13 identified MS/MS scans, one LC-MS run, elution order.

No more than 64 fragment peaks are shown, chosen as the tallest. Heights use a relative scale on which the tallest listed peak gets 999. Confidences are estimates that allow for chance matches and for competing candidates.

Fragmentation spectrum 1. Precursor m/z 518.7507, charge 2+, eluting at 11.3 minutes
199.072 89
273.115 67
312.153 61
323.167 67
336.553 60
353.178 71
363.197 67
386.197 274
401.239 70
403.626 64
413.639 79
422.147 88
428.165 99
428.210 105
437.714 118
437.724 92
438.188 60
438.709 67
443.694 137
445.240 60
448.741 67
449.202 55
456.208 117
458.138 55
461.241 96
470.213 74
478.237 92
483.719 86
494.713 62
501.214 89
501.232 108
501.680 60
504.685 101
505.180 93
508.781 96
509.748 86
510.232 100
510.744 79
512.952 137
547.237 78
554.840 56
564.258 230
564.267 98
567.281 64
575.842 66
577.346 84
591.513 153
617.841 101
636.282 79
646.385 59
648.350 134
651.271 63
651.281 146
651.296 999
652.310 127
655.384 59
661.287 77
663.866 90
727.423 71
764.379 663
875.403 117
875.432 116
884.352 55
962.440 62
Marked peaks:
- 273.115: b3
- 386.197: b4
- 437.714: y8-H2O 2+
- 456.208: b5-NH3
- 509.748: parent-H2O 2+
- 510.232: parent-NH3 2+
- 547.237: y5-NH3
- 564.258: y5
- 651.296: y6
- 764.379: y7
- 875.403: y8-NH3
- 962.440: y9-NH3
Sequence: GSQISSNTDK
Match confidence: 90%
Alternative assignments: none
Molecular formula: C40H69N13O19
Calculated monoisotopic mass: 1035.4833 Da
Share of listed intensity explained: 40%
Backbone bonds with an ion: 3 of 9
Neutral mass: 1035.487 Da

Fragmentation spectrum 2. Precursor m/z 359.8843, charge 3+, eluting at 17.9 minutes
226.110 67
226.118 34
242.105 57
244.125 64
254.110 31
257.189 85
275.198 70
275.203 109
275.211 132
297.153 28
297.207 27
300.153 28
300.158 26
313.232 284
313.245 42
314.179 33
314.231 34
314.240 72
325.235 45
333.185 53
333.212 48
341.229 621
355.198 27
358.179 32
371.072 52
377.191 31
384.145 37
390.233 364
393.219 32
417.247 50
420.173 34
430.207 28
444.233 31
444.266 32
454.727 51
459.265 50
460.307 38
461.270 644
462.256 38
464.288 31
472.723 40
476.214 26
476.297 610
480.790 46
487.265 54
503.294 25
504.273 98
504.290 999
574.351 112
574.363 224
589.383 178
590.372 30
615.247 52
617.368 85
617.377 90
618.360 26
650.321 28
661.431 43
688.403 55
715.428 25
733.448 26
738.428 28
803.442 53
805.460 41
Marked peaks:
- 275.211: y2
- 300.153: internal-IAD
- 313.232: a3
- 341.229: b3
- 390.233: y3
- 393.219: b7-H2O 2+
- 417.247: y7-NH3 2+
- 461.270: y4
- 476.297: a4
- 487.265: b4-NH3
- 504.290: b4
- 574.351: y5
- 589.383: a5
- 617.377: b5
- 688.403: b6
- 803.442: b7
Sequence: RALYIADKK
Match confidence: 99%
Alternative assignments: none
Molecular formula: C49H84N14O13
Calculated monoisotopic mass: 1076.6342 Da
Share of listed intensity explained: 65%
Backbone bonds with an ion: 5 of 8
Neutral mass: 1076.631 Da

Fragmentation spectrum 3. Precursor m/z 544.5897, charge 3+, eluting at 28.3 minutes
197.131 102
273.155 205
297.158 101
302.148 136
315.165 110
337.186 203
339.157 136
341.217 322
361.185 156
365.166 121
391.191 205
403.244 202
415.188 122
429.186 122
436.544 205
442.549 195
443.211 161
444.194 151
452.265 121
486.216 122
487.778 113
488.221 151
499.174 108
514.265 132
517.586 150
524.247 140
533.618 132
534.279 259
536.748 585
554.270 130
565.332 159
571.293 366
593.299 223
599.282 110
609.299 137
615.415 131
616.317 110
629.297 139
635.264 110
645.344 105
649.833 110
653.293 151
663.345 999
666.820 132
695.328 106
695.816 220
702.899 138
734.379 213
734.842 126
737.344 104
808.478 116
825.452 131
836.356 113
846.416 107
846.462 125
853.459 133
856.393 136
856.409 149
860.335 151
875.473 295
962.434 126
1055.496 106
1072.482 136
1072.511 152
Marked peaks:
- 315.165: y3-H2O
- 391.191: y7-H2O 2+
- 415.188: internal-EGEV
- 429.186: b4-H2O
- 536.748: y10 2+
- 554.270: y5-NH3
- 571.293: y5
- 593.299: y11 2+
- 629.297: b6-H2O
- 666.820: y12 2+
- 695.328: y13 2+
- 856.409: y8
- 962.434: b9
- 1055.496: y10-NH3
- 1072.482: y10
Sequence: ELGM(+15.99)ISEGEVTHEGK
Match confidence: 90%
Alternative assignments: none
Molecular formula: C67H110N18O27S
Calculated monoisotopic mass: 1630.7509 Da
Share of listed intensity explained: 25%
Backbone bonds with an ion: 7 of 14
Neutral mass: 1630.747 Da

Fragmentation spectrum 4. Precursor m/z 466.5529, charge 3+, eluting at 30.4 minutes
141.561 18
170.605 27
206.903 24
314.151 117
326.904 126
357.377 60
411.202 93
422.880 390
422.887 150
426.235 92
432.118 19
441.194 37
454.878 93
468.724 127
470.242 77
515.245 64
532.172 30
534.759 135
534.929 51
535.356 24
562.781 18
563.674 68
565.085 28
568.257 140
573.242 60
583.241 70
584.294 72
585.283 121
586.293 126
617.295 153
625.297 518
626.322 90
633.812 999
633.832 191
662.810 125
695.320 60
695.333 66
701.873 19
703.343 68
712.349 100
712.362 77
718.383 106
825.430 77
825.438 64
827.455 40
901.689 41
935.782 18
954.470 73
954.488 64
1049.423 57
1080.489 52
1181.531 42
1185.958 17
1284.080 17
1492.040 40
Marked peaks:
- 422.880: y10 3+
- 470.242: y3
- 534.759: y8 2+
- 573.242: b5
- 584.294: y4
- 585.283: y9 2+
- 625.297: y10-NH3 2+
- 633.812: y10 2+
- 695.320: y5-NH3
- 712.349: y5
- 825.438: y6
- 954.488: y7
Sequence: MPTNELQNHWK
Match confidence: 90%
Alternative assignments: none
Molecular formula: C61H92N18O18S
Calculated monoisotopic mass: 1396.6558 Da
Share of listed intensity explained: 47%
Backbone bonds with an ion: 8 of 10
Neutral mass: 1396.637 Da

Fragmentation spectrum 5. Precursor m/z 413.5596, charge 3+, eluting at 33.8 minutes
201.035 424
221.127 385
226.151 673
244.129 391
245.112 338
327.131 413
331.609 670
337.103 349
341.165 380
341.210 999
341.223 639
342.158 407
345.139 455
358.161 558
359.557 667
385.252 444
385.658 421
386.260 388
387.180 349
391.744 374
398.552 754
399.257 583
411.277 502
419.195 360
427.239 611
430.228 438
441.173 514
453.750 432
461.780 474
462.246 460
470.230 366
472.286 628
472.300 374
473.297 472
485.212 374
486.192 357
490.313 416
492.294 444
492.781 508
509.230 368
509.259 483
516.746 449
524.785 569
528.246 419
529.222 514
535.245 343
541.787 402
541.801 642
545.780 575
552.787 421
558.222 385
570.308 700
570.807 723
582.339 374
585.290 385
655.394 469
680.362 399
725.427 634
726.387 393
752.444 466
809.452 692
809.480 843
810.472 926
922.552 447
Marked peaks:
- 341.223: y3
- 461.780: y8 2+
- 541.801: y9 2+
- 570.308: y10 2+
- 570.807: y10 2+ M+1
- 655.394: y5
- 752.444: y6
- 809.480: y7
- 922.552: y8
Sequence: VGC(+57.02)IGPWKPPK
Match confidence: 90%
Alternative assignments: none
Molecular formula: C58H91N15O13S
Calculated monoisotopic mass: 1237.6641 Da
Share of listed intensity explained: 17%
Backbone bonds with an ion: 7 of 10
Neutral mass: 1237.657 Da

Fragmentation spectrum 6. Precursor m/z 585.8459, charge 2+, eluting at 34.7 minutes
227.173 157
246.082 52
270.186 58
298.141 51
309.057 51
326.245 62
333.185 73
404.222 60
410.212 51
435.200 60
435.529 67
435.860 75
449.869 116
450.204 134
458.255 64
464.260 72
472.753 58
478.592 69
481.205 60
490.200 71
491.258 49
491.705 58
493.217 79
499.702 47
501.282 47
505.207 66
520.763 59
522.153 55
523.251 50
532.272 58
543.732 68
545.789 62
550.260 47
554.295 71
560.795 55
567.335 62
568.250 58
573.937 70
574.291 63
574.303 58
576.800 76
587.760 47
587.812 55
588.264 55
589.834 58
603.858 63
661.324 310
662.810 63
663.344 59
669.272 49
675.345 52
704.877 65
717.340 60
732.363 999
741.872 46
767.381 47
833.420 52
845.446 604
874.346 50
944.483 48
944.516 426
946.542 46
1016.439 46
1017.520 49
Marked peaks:
- 227.173: b2
- 326.245: b3
- 472.753: y10 2+
- 574.291: y6
- 661.324: y7
- 732.363: y8
- 845.446: y9
- 944.516: y10
Sequence: ILVIASSTGGPR
Match confidence: 90%
Alternative assignments: none
Molecular formula: C51H91N15O16
Calculated monoisotopic mass: 1169.6768 Da
Share of listed intensity explained: 44%
Backbone bonds with an ion: 5 of 11
Neutral mass: 1169.677 Da

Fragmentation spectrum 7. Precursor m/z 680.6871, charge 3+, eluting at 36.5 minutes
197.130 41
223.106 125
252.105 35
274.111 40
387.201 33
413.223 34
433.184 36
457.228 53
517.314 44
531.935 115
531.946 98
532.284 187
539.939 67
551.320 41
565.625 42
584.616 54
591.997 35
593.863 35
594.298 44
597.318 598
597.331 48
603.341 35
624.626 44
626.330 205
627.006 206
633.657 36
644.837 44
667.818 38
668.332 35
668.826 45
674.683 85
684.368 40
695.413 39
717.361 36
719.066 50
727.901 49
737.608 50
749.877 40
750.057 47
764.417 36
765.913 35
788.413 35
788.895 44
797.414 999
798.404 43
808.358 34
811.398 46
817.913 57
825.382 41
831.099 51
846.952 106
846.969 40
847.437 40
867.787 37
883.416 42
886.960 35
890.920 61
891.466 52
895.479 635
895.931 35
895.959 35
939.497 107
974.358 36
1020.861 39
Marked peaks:
- 223.106: a2
- 551.320: y9 2+
- 597.318: y15 3+
- 626.330: y16 3+
- 674.683: parent-H2O 3+
- 684.368: y11 2+
- 788.413: y13-H2O 2+
- 788.895: y13-NH3 2+
- 797.414: y13 2+
- 846.952: y14 2+
- 886.960: y15-NH3 2+
- 890.920: b15 2+
- 895.479: y15 2+
Sequence: YSPVPEHERESIIQDIK
Match confidence: 90%
Alternative assignments: none
Molecular formula: C90H142N24O30
Calculated monoisotopic mass: 2039.0324 Da
Share of listed intensity explained: 53%
Backbone bonds with an ion: 7 of 16
Neutral mass: 2039.039 Da

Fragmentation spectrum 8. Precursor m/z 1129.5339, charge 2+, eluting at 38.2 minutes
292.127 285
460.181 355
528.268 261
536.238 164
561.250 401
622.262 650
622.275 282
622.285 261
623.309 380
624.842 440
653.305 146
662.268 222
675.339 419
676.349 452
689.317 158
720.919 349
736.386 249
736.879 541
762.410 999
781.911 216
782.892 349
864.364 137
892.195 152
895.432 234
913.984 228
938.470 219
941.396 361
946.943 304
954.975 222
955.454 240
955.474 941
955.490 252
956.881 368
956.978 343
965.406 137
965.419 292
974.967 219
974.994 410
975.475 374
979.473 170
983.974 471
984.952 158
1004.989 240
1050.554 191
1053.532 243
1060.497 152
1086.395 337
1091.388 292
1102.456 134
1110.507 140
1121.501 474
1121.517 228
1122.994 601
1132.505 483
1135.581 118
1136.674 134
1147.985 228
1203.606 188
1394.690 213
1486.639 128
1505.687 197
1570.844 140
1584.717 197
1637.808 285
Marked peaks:
- 292.127: b2
- 622.262: b5
- 662.268: b6-NH3
- 675.339: y6
- 864.364: b8
- 965.419: b9
- 974.967: y18-H2O 2+
- 975.475: y18-H2O 2+ M+1
- 983.974: y18 2+
- 1050.554: y9
- 1394.690: y12
Sequence: YQQMAGGQTQDIYVGNDTIR
Match confidence: 90%
Alternative assignments: none
Molecular formula: C95H148N28O34S
Calculated monoisotopic mass: 2257.0433 Da
Share of listed intensity explained: 18%
Backbone bonds with an ion: 6 of 19
Neutral mass: 2257.053 Da

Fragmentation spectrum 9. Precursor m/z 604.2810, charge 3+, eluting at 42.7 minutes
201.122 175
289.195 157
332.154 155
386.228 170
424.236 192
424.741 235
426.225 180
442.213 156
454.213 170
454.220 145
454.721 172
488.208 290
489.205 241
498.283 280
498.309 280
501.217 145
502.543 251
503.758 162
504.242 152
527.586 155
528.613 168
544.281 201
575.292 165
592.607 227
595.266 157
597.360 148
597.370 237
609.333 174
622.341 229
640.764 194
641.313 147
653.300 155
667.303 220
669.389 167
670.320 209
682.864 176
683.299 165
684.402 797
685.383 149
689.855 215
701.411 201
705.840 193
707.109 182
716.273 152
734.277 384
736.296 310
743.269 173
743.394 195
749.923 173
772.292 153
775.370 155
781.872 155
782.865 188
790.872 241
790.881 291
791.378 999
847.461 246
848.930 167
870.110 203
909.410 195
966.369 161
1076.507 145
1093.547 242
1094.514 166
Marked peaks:
- 424.236: y7 2+
- 527.586: y14 3+
- 597.370: y5
- 684.402: y6
- 781.872: y14-H2O 2+
- 790.872: y14 2+
- 847.461: y7
- 1076.507: y9-NH3
Sequence: ETPGFGEMDYSVIHTK
Match confidence: 90%
Alternative assignments: none
Molecular formula: C80H119N19O27S
Calculated monoisotopic mass: 1809.8244 Da
Share of listed intensity explained: 16%
Backbone bonds with an ion: 4 of 15
Neutral mass: 1809.821 Da

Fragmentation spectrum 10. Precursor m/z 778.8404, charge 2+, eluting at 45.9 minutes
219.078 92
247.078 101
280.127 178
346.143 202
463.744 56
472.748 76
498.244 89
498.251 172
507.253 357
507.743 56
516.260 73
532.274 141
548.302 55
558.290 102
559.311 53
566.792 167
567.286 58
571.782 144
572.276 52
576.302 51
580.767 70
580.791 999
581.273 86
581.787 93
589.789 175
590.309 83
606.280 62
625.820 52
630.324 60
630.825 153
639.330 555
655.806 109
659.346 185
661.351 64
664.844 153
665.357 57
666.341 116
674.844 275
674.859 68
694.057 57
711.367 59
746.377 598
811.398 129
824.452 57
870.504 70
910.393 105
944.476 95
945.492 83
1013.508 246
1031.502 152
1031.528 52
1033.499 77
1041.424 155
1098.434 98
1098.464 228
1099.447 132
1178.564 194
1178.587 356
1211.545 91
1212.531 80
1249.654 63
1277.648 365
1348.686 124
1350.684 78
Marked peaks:
- 219.078: a2
- 247.078: b2
- 346.143: b3
- 498.244: b5-H2O
- 516.260: b5
- 606.280: y11 2+
- 655.806: y12 2+
- 910.393: y8
- 1041.424: y9
- 1098.464: y10
- 1211.545: y11
Sequence: DMVLGMDSFNNEGK
Match confidence: 90%
Alternative assignments: none
Molecular formula: C64H101N17O24S2
Calculated monoisotopic mass: 1555.6647 Da
Share of listed intensity explained: 14%
Backbone bonds with an ion: 5 of 13
Neutral mass: 1555.666 Da

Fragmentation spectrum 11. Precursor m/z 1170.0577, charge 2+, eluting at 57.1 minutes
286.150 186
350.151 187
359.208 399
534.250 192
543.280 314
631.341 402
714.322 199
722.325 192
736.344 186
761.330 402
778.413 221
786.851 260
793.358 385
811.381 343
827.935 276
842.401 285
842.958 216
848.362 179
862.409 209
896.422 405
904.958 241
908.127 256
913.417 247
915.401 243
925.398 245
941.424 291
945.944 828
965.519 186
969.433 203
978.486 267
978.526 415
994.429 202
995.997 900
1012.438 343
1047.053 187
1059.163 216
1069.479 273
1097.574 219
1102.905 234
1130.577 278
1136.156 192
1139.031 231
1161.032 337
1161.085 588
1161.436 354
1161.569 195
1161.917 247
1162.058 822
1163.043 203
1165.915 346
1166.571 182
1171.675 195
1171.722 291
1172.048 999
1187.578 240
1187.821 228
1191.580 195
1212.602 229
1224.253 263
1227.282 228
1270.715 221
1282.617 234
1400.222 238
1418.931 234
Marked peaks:
- 350.151: b2
- 543.280: y5-NH3
- 631.341: y6
- 761.330: b7-NH3
- 778.413: y7
- 913.417: a8
- 941.424: b8
- 945.944: y18 2+
- 978.526: y9
- 994.429: b9-H2O
- 1012.438: b9
- 1161.032: parent-H2O 2+
Sequence: YWVTNGGYADYASIFATTNPK
Match confidence: 90%
Alternative assignments: none
Molecular formula: C109H151N25O33
Calculated monoisotopic mass: 2338.0906 Da
Share of listed intensity explained: 22%
Backbone bonds with an ion: 7 of 20
Neutral mass: 2338.101 Da

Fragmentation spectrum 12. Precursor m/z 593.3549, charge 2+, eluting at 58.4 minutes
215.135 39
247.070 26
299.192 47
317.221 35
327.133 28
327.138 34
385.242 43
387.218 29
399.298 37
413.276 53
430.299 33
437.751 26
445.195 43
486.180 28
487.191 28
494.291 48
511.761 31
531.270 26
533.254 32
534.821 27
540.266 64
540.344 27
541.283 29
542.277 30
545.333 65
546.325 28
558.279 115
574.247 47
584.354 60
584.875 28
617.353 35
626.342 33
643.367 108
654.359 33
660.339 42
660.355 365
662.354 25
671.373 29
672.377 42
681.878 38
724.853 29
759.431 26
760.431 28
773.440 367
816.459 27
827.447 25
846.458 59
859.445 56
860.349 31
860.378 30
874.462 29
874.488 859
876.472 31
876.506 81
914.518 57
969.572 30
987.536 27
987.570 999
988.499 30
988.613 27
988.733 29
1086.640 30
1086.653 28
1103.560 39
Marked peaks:
- 317.221: y3
- 387.218: y7 2+
- 413.276: b4
- 430.299: y4
- 437.751: y8 2+
- 445.195: internal-TLDD
- 494.291: y9 2+
- 534.821: y10-H2O 2+
- 545.333: y5
- 584.354: parent-H2O 2+
- 660.355: y6
- 773.440: y7
- 874.488: y8
- 969.572: y9-H2O
- 987.570: y9
- 1086.640: y10
Sequence: VVITLDDILGK
Match confidence: 99%
Alternative assignments: none
Molecular formula: C54H96N12O17
Calculated monoisotopic mass: 1184.7016 Da
Share of listed intensity explained: 63%
Backbone bonds with an ion: 8 of 10
Neutral mass: 1184.695 Da

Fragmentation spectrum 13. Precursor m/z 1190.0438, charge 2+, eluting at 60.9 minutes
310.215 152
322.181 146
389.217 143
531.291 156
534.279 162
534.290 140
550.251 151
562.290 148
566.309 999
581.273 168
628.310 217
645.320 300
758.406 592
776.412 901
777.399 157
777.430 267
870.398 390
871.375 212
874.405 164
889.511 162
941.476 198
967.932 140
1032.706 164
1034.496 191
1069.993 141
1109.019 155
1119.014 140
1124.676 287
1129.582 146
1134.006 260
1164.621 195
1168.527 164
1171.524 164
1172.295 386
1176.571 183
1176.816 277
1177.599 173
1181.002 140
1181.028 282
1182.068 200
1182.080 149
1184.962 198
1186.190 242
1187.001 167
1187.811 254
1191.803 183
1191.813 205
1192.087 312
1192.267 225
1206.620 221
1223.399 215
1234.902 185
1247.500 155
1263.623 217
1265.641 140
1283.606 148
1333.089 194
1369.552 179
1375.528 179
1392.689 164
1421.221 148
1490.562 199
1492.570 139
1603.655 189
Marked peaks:
- 322.181: y2
- 534.290: a5
- 562.290: b5
- 566.309: y4
- 645.320: b6-H2O
- 758.406: b7-H2O
- 776.412: b7
- 870.398: y7
- 889.511: b8
- 1181.028: parent-H2O 2+
- 1375.528: y11
- 1490.562: y12
- 1603.655: y13
Sequence: IGYDITILDEESC(+57.02)C(+57.02)GSPFFR
Match confidence: 90%
Alternative assignments: none
Molecular formula: C104H155N25O35S2
Calculated monoisotopic mass: 2378.0559 Da
Share of listed intensity explained: 32%
Backbone bonds with an ion: 7 of 19
Neutral mass: 2378.073 Da

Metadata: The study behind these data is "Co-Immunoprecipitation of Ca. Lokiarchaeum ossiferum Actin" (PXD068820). Species of origin: Candidatus Lokiarchaeum ossiferum. Sample conditions: material: formaldehyde-crosslinked cell lysate; treatment: anti-Lokiactin antibody pull-down; extract: immunoprecipitation, on-bead digest. Protease: trypsin. These spectra were measured on timsTOF HT.